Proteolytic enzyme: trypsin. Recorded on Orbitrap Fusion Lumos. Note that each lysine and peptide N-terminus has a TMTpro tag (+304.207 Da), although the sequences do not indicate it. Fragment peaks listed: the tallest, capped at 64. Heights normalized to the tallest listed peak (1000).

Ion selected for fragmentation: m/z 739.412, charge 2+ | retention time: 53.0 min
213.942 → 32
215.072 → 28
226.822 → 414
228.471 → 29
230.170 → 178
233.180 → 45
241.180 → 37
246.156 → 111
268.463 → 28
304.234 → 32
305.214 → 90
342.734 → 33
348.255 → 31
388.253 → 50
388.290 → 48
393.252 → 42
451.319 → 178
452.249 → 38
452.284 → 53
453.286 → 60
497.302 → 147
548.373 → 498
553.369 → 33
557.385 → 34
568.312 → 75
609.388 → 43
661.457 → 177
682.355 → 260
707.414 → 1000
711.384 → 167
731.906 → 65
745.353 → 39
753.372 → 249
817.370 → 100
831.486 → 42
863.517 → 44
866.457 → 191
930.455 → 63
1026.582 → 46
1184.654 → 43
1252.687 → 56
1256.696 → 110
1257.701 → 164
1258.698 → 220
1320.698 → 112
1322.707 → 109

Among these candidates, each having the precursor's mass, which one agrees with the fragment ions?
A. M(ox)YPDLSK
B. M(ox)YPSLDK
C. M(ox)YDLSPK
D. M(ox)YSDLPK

M(ox)YSDLPK, candidate D.

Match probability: 99%
Labelled peaks: 707.414 precursor-CH4SO^2 | 548.373 y2 | 753.372 b4-CH4SO | 866.457 b5-CH4SO | 451.319 y1 | 661.457 y3 | 817.370 b4 | 305.214 cleaved tag | 930.455 b5 | 1026.582 y6 | 863.517 y5 | 452.249 b1